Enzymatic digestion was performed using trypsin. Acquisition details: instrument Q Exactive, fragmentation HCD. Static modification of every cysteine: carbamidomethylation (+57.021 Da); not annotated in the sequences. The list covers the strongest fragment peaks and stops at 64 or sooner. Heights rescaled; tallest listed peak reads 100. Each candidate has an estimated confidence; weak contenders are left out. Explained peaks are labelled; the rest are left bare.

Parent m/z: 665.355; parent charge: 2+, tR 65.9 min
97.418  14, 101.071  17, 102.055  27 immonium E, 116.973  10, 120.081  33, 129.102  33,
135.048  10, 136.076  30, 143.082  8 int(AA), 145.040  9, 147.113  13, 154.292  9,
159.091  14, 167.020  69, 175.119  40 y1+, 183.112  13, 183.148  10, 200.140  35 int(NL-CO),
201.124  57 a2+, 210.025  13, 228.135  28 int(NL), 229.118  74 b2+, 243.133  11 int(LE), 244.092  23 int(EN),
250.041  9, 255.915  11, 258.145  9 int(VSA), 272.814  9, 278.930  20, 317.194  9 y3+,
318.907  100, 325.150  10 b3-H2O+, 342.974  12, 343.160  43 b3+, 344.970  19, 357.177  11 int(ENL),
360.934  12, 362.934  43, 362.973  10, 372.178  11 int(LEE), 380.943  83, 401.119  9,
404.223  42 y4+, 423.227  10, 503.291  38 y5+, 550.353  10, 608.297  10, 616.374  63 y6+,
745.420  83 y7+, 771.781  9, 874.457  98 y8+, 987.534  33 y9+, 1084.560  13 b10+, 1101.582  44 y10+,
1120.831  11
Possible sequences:
#1 VENLEELVSAAR: 99%
Modifications: none
Formula: C56H96N16O21
Bond coverage: 10 of 11
Precursor neutral mass: 1328.695 Da
Stretches of unproven order: V1-E2